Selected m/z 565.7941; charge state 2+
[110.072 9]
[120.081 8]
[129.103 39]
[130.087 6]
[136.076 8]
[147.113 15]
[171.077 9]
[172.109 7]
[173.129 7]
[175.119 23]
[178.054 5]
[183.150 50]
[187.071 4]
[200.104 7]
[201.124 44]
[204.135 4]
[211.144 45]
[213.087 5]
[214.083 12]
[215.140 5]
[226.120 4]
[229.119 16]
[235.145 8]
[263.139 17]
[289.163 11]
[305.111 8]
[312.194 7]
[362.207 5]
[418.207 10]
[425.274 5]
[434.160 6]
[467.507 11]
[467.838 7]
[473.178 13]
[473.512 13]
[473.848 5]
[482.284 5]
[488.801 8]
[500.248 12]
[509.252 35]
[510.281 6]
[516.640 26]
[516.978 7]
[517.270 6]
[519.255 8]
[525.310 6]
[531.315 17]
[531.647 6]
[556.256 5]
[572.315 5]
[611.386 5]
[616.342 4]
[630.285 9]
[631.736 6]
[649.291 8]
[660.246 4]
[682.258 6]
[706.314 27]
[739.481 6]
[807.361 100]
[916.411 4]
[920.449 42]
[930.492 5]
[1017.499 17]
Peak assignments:
175.119 → y(1)
649.291 → y(6)
706.314 → y(7)
807.361 → y(8)
920.449 → y(9)
1017.499 → y(10)
509.252 → y(10) 2+
211.144 → b(2)
425.274 → b(4)
500.248 → y(10)-H2O 2+
183.150 → a(2)
215.140 → IT internal
312.194 → PIT internal
Leading candidate: IPITGSGNTDR [secure]
Calculated mass: 1129.5728 Da
Bond coverage: 6 of 10
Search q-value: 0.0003
Neutral mass: 1129.574 Da
Order taken from the database: S6-D10

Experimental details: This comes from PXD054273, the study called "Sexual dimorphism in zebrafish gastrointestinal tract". Sample: Danio rerio. Sample conditions: material: gastrointestinal tract. Proteolysis was carried out with trypsin. Instrument: Q Exactive HF, HCD.